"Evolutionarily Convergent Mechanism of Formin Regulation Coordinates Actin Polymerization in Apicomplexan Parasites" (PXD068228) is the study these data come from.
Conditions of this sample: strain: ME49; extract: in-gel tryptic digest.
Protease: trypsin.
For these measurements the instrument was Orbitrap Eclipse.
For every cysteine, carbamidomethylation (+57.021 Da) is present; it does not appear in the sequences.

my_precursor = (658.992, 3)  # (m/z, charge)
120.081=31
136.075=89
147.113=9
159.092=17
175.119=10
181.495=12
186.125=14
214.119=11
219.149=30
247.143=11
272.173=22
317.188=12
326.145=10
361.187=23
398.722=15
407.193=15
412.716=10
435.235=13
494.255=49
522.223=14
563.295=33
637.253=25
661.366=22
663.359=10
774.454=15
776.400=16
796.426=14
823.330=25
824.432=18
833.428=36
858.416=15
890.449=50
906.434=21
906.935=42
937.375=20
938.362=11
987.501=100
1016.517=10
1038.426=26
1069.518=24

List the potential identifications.
- VFNVEDGLNPGGNVQYPR	secure, 99%

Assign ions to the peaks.
175.119 [y1+ +R], 272.173 [y2+ +P], 435.235 [y3+ +Y], 563.295 [y4+ +Q], 776.400 [y6+ +NV], 833.428 [y7+ +G], 890.449 [y8+ +G], 987.501 [y9+ +P], 494.255 [y9++], 247.143 [b2+ +VF], 361.187 [b3+ +N], 219.149 [a2+], 186.125 [int NV-CO], 214.119 [int NV], 326.145 [int NPGG], 120.081 [Imm-F], 136.075 [Imm-Y]

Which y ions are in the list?
y1, y2, y3, y4, y6, y7, y8 and y9.

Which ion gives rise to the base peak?
The ion at m/z 987.501 is y9+, corresponding to the last 9 residues (PGGNVQYPR), charge 1+.

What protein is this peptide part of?
Histidine acid phosphatase superfamily protein (TGME49_308950, A0A125YWE2), residues 514 to 531.

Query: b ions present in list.
b2 and b3.